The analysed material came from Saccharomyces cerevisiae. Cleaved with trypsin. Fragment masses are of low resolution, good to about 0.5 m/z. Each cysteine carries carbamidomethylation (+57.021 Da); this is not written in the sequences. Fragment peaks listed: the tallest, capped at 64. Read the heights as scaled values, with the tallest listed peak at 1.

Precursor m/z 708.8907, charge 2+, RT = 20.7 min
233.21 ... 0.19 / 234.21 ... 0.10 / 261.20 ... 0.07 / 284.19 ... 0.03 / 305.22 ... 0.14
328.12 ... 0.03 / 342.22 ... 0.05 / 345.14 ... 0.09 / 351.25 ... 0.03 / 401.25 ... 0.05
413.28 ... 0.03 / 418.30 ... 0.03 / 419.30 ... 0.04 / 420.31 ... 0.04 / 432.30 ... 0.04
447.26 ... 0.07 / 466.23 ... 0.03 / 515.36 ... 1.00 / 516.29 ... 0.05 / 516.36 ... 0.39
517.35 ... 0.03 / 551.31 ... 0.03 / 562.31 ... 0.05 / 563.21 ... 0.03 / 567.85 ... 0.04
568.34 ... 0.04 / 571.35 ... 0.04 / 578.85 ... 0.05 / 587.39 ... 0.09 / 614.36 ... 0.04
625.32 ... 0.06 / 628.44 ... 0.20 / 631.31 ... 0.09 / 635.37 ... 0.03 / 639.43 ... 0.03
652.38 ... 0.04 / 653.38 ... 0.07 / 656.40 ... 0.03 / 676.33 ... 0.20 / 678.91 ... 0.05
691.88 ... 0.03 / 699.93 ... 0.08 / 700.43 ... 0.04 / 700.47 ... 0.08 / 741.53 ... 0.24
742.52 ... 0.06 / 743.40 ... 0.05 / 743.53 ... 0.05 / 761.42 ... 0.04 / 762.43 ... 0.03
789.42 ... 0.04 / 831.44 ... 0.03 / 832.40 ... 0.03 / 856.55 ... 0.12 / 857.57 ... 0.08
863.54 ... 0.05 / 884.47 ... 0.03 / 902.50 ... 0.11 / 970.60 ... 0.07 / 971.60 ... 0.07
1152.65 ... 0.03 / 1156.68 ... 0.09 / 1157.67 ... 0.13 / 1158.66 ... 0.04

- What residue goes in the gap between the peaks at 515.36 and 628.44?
  The distance between the peaks is 113.08, which fits the residue mass of leucine or isoleucine (L/I), 113.08.

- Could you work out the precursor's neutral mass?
  Result 1415.767 Da; calc: (m/z − 1.00728) × 2.

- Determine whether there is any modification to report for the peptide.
  No modification to report.

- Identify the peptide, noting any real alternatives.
  #1 LFADNDLIPISAK - 99%

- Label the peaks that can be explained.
  233.21: a2, 261.20: b2, 305.22: y3, 401.25: y4-NH3, 418.30: y4, 419.30: a4, 447.26: b4, 515.36: y5, 516.29: y5 isotope, 578.85: y11++, 628.44: y6, 652.38: y12++, 676.33: b6, 699.93: p-H2O++, 741.53: y7, 742.52: y7 isotope, 761.42: a7, 789.42: b7, 856.55: y8, 857.57: y8 isotope, 884.47: b8-H2O, 902.50: b8, 970.60: y9, 1156.68: y11

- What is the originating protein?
  Ferrochelatase, mitochondrial (HEM15, P16622), residues 62 to 74.

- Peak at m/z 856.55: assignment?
  Assignment for m/z 856.55: y8, i.e. the last 8 residues (DLIPISAK), charge 1+.